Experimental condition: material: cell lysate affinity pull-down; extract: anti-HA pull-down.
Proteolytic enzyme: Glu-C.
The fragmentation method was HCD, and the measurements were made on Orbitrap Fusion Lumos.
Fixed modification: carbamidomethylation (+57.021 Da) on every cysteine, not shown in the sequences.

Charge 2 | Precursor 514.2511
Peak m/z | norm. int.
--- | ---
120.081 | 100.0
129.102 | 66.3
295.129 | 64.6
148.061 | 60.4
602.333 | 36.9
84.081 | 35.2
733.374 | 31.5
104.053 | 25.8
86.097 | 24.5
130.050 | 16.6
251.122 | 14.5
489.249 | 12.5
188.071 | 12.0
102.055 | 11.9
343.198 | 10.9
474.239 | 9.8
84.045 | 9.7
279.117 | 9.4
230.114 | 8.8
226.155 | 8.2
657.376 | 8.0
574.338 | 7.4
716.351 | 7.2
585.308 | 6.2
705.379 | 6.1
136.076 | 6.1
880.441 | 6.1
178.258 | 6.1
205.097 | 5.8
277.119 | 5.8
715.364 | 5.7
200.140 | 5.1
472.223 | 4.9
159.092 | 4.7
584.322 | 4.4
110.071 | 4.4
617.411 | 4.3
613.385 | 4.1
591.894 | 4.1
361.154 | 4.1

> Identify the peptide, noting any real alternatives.
KMTQIMFE
Est. probability: 99%

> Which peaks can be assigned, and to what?
84.045	imm E-H2O
84.081	imm K-NH3
86.097	imm L/I
102.055	imm E
104.053	imm M
120.081	imm F
130.050	y1-H2O
148.061	y1
230.114	internal-TQ
251.122	internal-MF-CO
277.119	y2-H2O
279.117	internal-MF
295.129	y2
343.198	internal-TQI
361.154	internal-MTQ
472.223	b4-NH3
474.239	internal-MTQI
489.249	b4
574.338	a5
584.322	b5-H2O
585.308	b5-NH3
602.333	b5
705.379	a6
715.364	b6-H2O
716.351	b6-NH3
733.374	b6
880.441	b7

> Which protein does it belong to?
Actin, cytoplasmic 2 (ACTG1, P63261), residues 118 to 125 (other genes whose proteins hold it: 11).

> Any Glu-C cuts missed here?
No missed sites.